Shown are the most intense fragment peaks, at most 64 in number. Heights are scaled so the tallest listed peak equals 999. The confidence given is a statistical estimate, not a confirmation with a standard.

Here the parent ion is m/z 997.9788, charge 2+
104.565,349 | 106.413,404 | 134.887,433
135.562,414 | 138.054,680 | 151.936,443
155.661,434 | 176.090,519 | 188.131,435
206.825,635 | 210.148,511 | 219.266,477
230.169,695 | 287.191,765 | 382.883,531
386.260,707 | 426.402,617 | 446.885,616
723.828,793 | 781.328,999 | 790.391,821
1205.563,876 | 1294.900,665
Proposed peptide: (+229.16)-GVGMSEPLVDC(+57.02)EGYPR, good, 90%
Modifications: a TMT 6/10/11-plex tag on the N-terminus and carbamidomethylation on C11; Elemental formula: C82[13C]4H136N21[15N]O28S2; Calculated mass: 1993.9440 Da; Backbone bonds with an ion: 4 of 15; Measured neutral mass: 1993.943 Da
Assignments:
tag ion: 230.169
b1: 287.191
b2: 386.260
y6: 781.328
b6: 790.391
y10: 1205.563

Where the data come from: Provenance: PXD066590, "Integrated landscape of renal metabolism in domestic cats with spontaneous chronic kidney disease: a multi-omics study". Sampled organism(s): Felis catus. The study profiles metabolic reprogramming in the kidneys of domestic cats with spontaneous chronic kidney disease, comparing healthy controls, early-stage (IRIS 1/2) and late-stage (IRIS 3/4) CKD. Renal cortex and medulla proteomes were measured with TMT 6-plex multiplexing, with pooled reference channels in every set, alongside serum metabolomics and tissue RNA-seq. Conditions of this sample: material: kidney cortex. Enzyme: trypsin. The measurements were made on Orbitrap Fusion Lumos.